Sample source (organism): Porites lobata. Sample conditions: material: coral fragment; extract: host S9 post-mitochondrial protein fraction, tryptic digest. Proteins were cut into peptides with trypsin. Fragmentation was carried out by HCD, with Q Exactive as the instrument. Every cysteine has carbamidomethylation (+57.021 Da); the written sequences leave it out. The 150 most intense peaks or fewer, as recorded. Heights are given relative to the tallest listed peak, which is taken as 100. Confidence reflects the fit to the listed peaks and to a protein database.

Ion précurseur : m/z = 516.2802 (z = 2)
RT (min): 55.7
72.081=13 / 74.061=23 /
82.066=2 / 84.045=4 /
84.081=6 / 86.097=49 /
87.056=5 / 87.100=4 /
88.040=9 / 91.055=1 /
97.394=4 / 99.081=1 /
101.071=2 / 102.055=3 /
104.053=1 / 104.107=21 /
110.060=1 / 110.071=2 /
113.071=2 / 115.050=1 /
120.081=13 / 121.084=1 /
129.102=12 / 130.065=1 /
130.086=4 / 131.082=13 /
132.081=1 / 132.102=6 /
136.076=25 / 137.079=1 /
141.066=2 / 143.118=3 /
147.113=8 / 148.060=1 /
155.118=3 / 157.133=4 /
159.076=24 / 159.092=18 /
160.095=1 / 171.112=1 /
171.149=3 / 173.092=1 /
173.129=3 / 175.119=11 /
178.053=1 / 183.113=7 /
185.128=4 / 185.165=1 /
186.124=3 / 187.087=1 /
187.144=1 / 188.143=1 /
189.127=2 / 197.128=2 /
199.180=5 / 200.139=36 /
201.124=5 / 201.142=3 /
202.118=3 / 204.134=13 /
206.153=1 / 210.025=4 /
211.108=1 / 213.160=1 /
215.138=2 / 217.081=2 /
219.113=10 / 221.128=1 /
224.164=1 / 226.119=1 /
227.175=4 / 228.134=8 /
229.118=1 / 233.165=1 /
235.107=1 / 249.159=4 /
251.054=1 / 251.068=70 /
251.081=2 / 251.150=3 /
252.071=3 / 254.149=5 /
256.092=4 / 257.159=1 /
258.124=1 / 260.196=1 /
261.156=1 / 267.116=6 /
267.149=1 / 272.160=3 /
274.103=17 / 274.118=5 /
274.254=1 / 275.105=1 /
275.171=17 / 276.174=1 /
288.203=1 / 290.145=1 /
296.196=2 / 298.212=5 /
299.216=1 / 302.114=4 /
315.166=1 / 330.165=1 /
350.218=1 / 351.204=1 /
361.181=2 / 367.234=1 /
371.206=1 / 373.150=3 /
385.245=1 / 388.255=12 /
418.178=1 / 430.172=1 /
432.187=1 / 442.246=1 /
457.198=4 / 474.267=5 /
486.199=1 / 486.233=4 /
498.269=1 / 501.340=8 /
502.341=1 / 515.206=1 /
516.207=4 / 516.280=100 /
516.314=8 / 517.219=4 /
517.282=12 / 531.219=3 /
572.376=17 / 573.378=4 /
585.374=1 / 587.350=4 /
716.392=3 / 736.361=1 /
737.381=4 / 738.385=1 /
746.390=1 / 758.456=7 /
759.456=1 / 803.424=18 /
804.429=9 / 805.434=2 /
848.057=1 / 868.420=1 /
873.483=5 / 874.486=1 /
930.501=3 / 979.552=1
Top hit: TGDWAIIAGK [very high]
Precursor error: +1.1 ppm; Share of listed intensity explained: 47%; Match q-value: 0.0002; Source protein: beta-N-acetylhexosaminidase (PLOB_00029852, A0ABN8NUX9); Position in protein: 235-244; Stretches of unproven order: none
Fragment matches:
516.28	precursor²⁺
86.10	L/I immonium
159.08	b2
74.06	a1
159.09	W immonium
572.38	y6
274.10	b3
275.17	y3
204.13	y2
131.08	a2
388.26	y4
129.10	y1-H2O
88.04	D immonium
501.34	y5
147.11	y1
758.46	y7
84.08	K-NH3 immonium
298.21	int AII
873.48	y8
256.09	b3-H2O
130.09	y1-NH3
486.23	int DWAI
87.10	L/I immonium+i
573.38	y6+i
186.12	y2-H2O
373.15	int DWA
930.50	y9
531.22	b5
141.07	b2-H2O
759.46	y7+i
502.34	y5+i
430.17	int GDWA
276.17	y3+i
257.16	y3-H2O
371.21	int WAI
874.49	y8+i
160.10	W immonium+i
299.22	int AII+i
275.11	b3+i